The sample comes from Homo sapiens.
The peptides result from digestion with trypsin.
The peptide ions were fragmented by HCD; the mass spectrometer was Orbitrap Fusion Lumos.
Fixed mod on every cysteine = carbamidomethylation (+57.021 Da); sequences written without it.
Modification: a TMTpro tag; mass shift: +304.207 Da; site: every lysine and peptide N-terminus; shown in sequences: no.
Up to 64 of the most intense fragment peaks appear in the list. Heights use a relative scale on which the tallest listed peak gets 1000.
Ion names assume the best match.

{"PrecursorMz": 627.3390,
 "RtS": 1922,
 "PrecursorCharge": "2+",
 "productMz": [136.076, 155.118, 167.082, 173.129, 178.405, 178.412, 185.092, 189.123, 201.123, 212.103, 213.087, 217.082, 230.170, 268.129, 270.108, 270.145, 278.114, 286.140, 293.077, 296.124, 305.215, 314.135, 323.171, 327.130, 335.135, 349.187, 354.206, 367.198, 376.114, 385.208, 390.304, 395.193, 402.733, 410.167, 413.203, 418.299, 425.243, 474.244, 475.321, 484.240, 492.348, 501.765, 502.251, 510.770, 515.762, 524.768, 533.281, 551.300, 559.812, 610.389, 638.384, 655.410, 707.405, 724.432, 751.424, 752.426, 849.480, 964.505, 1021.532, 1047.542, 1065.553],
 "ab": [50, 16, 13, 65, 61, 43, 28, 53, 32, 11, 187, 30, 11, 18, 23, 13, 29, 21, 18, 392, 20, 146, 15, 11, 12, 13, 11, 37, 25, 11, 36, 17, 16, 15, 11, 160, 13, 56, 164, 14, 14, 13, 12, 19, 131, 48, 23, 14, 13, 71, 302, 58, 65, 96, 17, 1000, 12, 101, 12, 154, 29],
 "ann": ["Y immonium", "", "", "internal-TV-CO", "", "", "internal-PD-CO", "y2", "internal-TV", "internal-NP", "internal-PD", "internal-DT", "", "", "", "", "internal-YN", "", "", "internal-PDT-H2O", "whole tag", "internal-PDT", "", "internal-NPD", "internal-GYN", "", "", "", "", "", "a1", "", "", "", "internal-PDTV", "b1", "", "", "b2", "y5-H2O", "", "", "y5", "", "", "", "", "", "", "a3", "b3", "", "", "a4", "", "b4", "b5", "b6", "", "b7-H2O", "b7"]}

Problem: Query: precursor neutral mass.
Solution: The calculation (m/z − 1.00728) × 2 returns 1252.663 Da.

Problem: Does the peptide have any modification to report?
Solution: Nope.

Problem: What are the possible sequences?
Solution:
- IGYNPDTVA: very strong